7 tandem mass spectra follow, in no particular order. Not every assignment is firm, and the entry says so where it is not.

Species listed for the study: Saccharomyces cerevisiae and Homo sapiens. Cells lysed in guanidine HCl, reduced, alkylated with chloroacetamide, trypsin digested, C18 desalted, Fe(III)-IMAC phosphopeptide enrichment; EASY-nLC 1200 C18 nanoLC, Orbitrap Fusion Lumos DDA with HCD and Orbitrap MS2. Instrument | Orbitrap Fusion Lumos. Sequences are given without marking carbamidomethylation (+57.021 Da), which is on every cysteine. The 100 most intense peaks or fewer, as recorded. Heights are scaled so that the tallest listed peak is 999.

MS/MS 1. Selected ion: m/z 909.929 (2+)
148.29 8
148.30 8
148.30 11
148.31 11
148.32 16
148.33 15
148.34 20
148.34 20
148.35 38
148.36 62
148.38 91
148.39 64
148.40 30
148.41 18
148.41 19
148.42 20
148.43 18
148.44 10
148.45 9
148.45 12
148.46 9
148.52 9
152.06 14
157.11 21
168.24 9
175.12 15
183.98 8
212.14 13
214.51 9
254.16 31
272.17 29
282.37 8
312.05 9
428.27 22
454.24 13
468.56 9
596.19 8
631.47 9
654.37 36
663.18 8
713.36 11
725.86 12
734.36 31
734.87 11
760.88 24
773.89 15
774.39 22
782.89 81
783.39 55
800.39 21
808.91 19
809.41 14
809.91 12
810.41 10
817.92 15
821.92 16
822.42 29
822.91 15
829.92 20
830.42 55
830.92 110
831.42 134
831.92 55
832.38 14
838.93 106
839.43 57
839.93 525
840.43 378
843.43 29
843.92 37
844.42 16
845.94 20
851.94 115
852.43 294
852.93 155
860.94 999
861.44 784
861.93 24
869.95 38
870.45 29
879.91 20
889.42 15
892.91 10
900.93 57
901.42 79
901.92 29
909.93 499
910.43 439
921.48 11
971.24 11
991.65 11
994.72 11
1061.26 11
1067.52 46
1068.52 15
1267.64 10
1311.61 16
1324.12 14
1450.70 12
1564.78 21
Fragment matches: y(1) at 175.12, y(2) at 272.17, y(3) at 428.27, y(5) at 654.37, b(2) at 254.16, b(4) at 454.24, b(7) at 713.36, b(8) at 800.39, y(1)-H2O at 157.11, y(12)-H3PO4 at 1267.64, y(14)-H3PO4 2+ at 734.36, y(15)-H3PO4 at 1564.78, y(15)-H3PO4 2+ at 782.89, b(11)-H3PO4 at 1067.52, b(15)-H3PO4 2+ at 773.89, precursor-H3PO4 2+ at 860.94, precursor-H2O 2+ at 900.93, precursor-NH3 2+ at 901.42, precursor 2+ at 909.93, y(14)-H3PO4 2+ isotope at 734.87, b(15)-H3PO4 2+ isotope at 774.39, y(15)-H3PO4 2+ isotope at 783.39, precursor-H3PO4 2+ isotope at 861.44, precursor-H3PO4 2+ 2nd isotope at 861.93, precursor-NH3 2+ isotope at 901.92, precursor 2+ isotope at 910.43, b(11)-H3PO4 isotope at 1068.52
Best match: RPAEATSSPTS(ph)PERPR, probability 0.85; or RPAEATSSPT(ph)SPERPR, probability 0.10
The fragments leave the site open.
Mods: phosphorylation on S11
Chemical formula: C71H120N25O29P
Matched intensity: 52%

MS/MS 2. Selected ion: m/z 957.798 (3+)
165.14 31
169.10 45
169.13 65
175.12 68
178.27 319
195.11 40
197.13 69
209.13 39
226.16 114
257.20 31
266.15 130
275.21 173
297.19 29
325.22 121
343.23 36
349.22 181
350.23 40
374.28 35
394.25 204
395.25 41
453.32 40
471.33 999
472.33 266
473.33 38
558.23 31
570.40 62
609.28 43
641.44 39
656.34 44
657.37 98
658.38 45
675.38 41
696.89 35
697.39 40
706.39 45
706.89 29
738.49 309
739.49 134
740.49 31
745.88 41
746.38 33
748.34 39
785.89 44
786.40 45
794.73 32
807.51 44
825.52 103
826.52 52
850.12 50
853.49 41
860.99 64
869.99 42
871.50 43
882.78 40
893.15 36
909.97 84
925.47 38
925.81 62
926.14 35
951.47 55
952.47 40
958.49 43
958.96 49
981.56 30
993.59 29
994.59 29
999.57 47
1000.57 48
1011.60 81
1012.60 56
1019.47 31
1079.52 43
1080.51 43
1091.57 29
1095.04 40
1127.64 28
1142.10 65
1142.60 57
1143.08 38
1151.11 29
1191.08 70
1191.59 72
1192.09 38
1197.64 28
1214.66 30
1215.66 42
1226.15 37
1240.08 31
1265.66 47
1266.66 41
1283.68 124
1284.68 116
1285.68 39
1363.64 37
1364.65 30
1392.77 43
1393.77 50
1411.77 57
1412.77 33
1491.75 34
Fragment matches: y(2) at 275.21, y(3) at 374.28, y(4) at 471.33, y(5) at 570.40, y(6) at 641.44, y(7) at 738.49, y(8) at 825.52, y(9) at 1011.60, y(13) 2+ at 745.88, b(2) at 226.16, b(4) at 394.25, b(7) at 675.38, b(9) at 871.50, b(10) at 999.57, b(12) at 1214.66, y(2)-H2O at 257.20, y(4)-H2O at 453.32, y(8)-H2O at 807.51, y(9)-H2O at 993.59, y(13)-H3PO4 at 1392.77, y(13)-H3PO4 2+ at 696.89, b(2)-NH3 at 209.13, b(7)-H2O at 657.37, b(10)-H2O at 981.56, b(12)-NH3 at 1197.64, b(13)-H3PO4 at 1283.68, b(13)-H2O at 1363.64, PA internal at 169.10, PV-CO internal at 169.13, PP internal at 195.11, PV internal at 197.13, PPA internal at 266.15, PVK internal at 325.22, b(4) isotope at 395.25, y(4) isotope at 472.33, y(4) 2nd isotope at 473.33, b(7)-H2O isotope at 658.38, y(13)-H3PO4 2+ isotope at 697.39, y(7) isotope at 739.49, y(7) 2nd isotope at 740.49, y(13) 2+ isotope at 746.38, y(8) isotope at 826.52, y(9)-H2O isotope at 994.59, b(10) isotope at 1000.57, y(9) isotope at 1012.60, b(12) isotope at 1215.66, b(13)-H3PO4 isotope at 1284.68, b(13)-H3PO4 2nd isotope at 1285.68, b(13)-H2O isotope at 1364.65, y(13)-H3PO4 isotope at 1393.77
Best match: KPPAPPSPVQSQS(ph)PS(ph)TNWSPAVPVKK, probability 0.75; or KPPAPPSPVQSQS(ph)PSTNWS(ph)PAVPVKK, probability 0.10; or KPPAPPSPVQSQS(ph)PST(ph)NWSPAVPVKK, probability 0.10
The fragments leave the site open.

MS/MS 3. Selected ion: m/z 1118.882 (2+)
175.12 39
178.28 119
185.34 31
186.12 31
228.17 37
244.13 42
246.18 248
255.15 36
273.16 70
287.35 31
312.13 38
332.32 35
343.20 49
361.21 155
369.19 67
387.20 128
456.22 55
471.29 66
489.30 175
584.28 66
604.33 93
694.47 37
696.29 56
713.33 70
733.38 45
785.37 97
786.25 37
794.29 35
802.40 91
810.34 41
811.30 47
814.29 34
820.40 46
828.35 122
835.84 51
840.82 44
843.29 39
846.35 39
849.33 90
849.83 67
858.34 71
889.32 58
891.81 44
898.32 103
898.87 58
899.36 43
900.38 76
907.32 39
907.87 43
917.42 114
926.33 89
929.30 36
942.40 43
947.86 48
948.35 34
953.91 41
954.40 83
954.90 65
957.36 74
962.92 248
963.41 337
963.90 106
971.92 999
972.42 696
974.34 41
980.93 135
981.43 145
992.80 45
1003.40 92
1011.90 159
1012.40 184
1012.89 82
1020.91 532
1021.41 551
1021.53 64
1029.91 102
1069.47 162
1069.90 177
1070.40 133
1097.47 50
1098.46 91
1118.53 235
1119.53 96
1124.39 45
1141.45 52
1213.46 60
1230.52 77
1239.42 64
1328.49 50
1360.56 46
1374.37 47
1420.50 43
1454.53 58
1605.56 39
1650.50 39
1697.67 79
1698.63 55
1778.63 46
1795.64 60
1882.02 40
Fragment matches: y(2) at 246.18, y(3) at 361.21, y(4) at 489.30, y(5) at 604.33, y(6) at 733.38, y(7) at 900.38, b(3) at 273.16, b(4) at 387.20, b(7) at 811.30, b(8) at 926.33, y(2)-H2O at 228.17, y(3)-H2O at 343.20, y(4)-H2O at 471.29, y(7)-H3PO4 at 802.40, y(8)-H3PO4 at 917.42, y(10)-H3PO4 at 1213.46, y(11)-H3PO4 at 1328.49, b(3)-H2O at 255.15, b(4)-H2O at 369.19, b(5)-H3PO4 at 456.22, b(6)-H3PO4 at 584.28, b(7)-H3PO4 at 713.33, b(8)-H3PO4 at 828.35, b(10)-H3PO4 at 1124.39, b(11)-H3PO4 at 1239.42, b(14)-H3PO4 at 1650.50, precursor-H3PO4 2+ at 1069.90, precursor-H3PO4 2+ isotope at 1070.40
Best match: SGKNS(ph)QEDS(ph)EDS(ph)EDKDVK, probability 0.98
Mods: phosphorylation on S5, phosphorylation on S9 and phosphorylation on S12
Chemical formula: C77H128N23O48P3
Matched intensity: 24%

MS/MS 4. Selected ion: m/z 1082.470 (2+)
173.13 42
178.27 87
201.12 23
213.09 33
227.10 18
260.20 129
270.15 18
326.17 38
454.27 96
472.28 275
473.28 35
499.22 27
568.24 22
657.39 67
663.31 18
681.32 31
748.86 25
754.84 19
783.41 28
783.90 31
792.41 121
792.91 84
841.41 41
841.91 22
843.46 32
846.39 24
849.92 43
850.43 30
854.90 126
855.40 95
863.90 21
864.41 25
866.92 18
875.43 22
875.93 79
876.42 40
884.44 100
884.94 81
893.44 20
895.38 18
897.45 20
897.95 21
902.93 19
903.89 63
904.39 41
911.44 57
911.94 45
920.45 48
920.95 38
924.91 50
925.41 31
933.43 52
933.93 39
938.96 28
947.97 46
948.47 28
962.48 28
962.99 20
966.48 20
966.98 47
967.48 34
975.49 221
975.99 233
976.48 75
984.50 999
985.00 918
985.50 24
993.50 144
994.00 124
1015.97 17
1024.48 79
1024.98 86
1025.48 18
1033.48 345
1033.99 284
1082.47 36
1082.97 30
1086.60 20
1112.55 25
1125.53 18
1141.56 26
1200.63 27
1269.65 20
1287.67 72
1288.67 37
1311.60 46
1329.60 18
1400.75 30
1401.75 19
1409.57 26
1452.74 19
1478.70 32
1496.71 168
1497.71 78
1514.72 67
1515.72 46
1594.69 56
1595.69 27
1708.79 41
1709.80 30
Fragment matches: y(2) at 260.20, y(4) at 472.28, y(6) at 657.39, y(8) at 843.46, y(10) at 1086.60, y(11) at 1200.63, y(12) at 1287.67, y(13) at 1400.75, y(15) 2+ at 841.41, b(2) at 201.12, y(4)-H2O at 454.27, y(12)-H2O at 1269.65, y(15)-H3PO4 2+ at 792.41, y(16)-H3PO4 2+ at 849.92, y(17)-H3PO4 2+ at 933.43, b(3)-H3PO4 at 270.15, b(5)-H3PO4 at 499.22, b(13)-H3PO4 at 1409.57, b(15)-H3PO4 at 1594.69, b(17)-H3PO4 2+ at 903.89, a(2) at 173.13, precursor-H3PO4 2+ at 1033.48, precursor 2+ at 1082.47, PDL internal at 326.17, y(4) isotope at 473.28, y(15)-H3PO4 2+ isotope at 792.91, y(15) 2+ isotope at 841.91, y(16)-H3PO4 2+ isotope at 850.43, b(17)-H3PO4 2+ isotope at 904.39, y(17)-H3PO4 2+ isotope at 933.93, precursor-H3PO4 2+ isotope at 1033.99, precursor 2+ isotope at 1082.97, y(12) isotope at 1288.67, y(13) isotope at 1401.75, b(15)-H3PO4 isotope at 1595.69
Best match: TVS(ph)DNS(ph)LSNSRGEGKPDLK, probability 0.95
Mods: phosphorylation on S3 and phosphorylation on S6
Chemical formula: C81H140N26O39P2
Matched intensity: 31%

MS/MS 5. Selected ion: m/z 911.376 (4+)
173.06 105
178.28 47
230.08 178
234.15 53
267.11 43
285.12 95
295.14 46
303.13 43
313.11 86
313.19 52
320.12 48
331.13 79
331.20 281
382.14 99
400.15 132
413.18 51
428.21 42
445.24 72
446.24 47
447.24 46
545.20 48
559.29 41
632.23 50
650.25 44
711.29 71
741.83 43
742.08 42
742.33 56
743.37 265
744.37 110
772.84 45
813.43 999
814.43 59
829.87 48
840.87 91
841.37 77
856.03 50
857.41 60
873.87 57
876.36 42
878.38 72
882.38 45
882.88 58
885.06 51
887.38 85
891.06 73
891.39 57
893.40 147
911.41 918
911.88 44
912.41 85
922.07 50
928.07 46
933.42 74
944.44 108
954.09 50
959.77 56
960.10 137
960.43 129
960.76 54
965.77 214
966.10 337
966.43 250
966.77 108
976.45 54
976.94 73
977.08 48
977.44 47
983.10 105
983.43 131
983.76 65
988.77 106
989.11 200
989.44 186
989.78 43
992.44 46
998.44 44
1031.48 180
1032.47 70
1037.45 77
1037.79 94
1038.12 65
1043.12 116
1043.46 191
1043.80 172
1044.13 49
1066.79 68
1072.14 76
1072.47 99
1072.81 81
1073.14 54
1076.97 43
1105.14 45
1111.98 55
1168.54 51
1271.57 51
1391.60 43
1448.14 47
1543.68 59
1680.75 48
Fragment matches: y(2) at 234.15, y(3) at 331.20, y(4) at 445.24, y(5) at 559.29, y(7) at 743.37, y(8) at 857.41, y(9) at 944.44, y(10) at 1031.48, y(11) at 1168.54, y(15) at 1543.68, y(16) at 1680.75, y(16) 2+ at 840.87, y(19) 2+ at 976.45, y(26) 3+ at 933.42, y(27) 2+ at 1448.14, y(27) 3+ at 965.77, b(2) at 173.06, b(3) at 230.08, b(4) at 331.13, y(3)-H2O at 313.19, y(4)-NH3 at 428.21, b(4)-H2O at 313.11, b(5)-H2O at 400.15, b(7)-H3PO4 at 650.25, b(17)-H3PO4 2+ at 876.36, a(4) at 303.13, NPSN internal at 413.18, y(7) isotope at 744.37, y(16) 2+ isotope at 841.37, y(27) 3+ isotope at 966.10, y(27) 3+ 2nd isotope at 966.43, y(27) 3+ 3rd isotope at 966.77, y(19) 2+ isotope at 976.94, y(19) 2+ 2nd isotope at 977.44, y(10) isotope at 1032.47
Best match: DGGTSYS(ph)PQENSHNHSALHSSNSHSSNPSNNPSK, probability 0.80; or DGGTS(ph)YSPQENSHNHSALHSSNSHSSNPSNNPSK, probability 0.10; or DGGTSYSPQENS(ph)HNHSALHSSNSHSSNPSNNPSK, probability 0.05
The fragments leave the site open.

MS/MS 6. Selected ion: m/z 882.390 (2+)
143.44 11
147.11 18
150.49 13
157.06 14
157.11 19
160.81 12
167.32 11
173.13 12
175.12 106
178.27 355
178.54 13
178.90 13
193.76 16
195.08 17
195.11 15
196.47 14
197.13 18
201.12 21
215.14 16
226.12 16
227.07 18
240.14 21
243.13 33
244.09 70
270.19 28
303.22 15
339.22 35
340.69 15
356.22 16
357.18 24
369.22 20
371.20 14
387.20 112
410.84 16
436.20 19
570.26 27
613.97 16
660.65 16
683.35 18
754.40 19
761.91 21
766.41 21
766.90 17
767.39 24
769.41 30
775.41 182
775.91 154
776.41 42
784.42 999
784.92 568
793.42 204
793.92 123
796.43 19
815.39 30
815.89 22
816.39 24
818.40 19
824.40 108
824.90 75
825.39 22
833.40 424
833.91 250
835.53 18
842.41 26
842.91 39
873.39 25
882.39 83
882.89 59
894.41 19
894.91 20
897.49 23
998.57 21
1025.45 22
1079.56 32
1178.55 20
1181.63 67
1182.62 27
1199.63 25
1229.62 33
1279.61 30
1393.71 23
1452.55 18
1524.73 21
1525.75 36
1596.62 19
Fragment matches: y(1) at 175.12, y(3) at 387.20, y(7) at 894.41, b(2) at 270.19, y(1)-H2O at 157.11, y(5)-H3PO4 at 570.26, y(6)-H3PO4 at 683.35, y(7)-H3PO4 at 796.43, y(8)-H3PO4 at 897.49, y(12)-H3PO4 at 1229.62, b(3)-H3PO4 at 339.22, b(10)-H3PO4 at 998.57, b(10)-NH3 at 1079.56, b(12)-H3PO4 at 1279.61, precursor-H3PO4 2+ at 833.40, precursor-H2O 2+ at 873.39, precursor 2+ at 882.39, precursor-H3PO4 2+ isotope at 833.91, precursor 2+ isotope at 882.89
Best match: RLS(ph)SSSATLLNS(ph)PDR, probability 0.85; or RLSS(ph)SSATLLNS(ph)PDR, probability 0.05
The fragments leave the site open.
Mods: phosphorylation on S3 and phosphorylation on S12
Chemical formula: C65H116N22O31P2
Matched intensity: 25%

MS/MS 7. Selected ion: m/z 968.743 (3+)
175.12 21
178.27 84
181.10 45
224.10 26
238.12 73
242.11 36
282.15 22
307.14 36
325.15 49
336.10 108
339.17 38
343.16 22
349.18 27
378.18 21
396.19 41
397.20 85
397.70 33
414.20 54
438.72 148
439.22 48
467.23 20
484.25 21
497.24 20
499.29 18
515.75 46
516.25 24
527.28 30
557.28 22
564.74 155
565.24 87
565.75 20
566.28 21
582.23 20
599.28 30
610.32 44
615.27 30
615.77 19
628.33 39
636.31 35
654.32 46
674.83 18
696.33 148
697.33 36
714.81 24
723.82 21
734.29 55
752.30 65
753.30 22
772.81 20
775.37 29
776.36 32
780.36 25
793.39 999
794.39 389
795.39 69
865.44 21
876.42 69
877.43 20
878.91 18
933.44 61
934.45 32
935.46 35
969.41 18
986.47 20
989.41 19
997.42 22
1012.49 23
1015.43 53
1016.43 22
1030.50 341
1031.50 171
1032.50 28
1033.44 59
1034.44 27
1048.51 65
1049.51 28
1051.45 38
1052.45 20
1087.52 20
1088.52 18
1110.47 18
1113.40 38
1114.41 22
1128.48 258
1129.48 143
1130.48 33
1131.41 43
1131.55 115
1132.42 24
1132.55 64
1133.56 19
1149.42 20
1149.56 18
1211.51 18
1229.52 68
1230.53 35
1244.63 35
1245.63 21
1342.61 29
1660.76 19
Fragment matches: y(1) at 175.12, y(3) at 349.18, y(5) at 599.28, y(6) at 696.33, y(7) at 793.39, y(7) 2+ at 397.20, y(10) at 1128.48, y(10) 2+ at 564.74, y(11) at 1229.52, y(11) 2+ at 615.27, y(12) at 1342.61, b(6) at 582.23, b(11) at 1149.42, y(7)-H2O at 775.37, y(7)-NH3 at 776.36, y(8)-H3PO4 at 876.42, y(8)-H3PO4 2+ at 438.72, y(9)-H3PO4 at 933.44, y(9)-H3PO4 2+ at 467.23, y(10)-H3PO4 at 1030.50, y(10)-H2O at 1110.47, y(10)-H3PO4 2+ at 515.75, y(11)-H3PO4 at 1131.55, y(11)-H2O at 1211.51, y(11)-H3PO4 2+ at 566.28, y(12)-H3PO4 at 1244.63, b(6)-H3PO4 at 484.25, b(8)-H3PO4 at 752.30, b(11)-H3PO4 at 1051.45, b(11)-H2O at 1131.41, b(16)-H2O 2+ at 772.81, PGS-H2O internal at 224.10, PGS internal at 242.11, PPS internal at 282.15, PGT(ph) internal at 336.10, TPGS internal at 343.16, PGSTA internal at 414.20, PGSTAI internal at 527.28, y(7) 2+ isotope at 397.70, y(8)-H3PO4 2+ isotope at 439.22, y(10)-H3PO4 2+ isotope at 516.25, y(10) 2+ isotope at 565.24, y(10) 2+ 2nd isotope at 565.75, y(11) 2+ isotope at 615.77, y(6) isotope at 697.33, b(8)-H3PO4 isotope at 753.30, y(7) isotope at 794.39, y(7) 2nd isotope at 795.39, y(8)-H3PO4 isotope at 877.43, y(9)-H3PO4 isotope at 934.45, y(9)-H3PO4 2nd isotope at 935.46, y(10)-H3PO4 isotope at 1031.50, y(10)-H3PO4 2nd isotope at 1032.50, b(11)-H3PO4 isotope at 1052.45, y(10) isotope at 1129.48, y(10) 2nd isotope at 1130.48, b(11)-H2O isotope at 1132.42, y(11)-H3PO4 isotope at 1132.55, y(11)-H3PO4 2nd isotope at 1133.56, y(11) isotope at 1230.53, y(12)-H3PO4 isotope at 1245.63
Best match: AGKS(ph)GTST(ph)PTTPGSTAITPGT(ph)PPSYSSR, probability 0.70; or AGKSGTS(ph)T(ph)PTTPGSTAITPGT(ph)PPSYSSR, probability 0.15; or AGKS(ph)GTS(ph)TPTTPGSTAITPGT(ph)PPSYSSR, probability 0.05
The fragments leave the site open.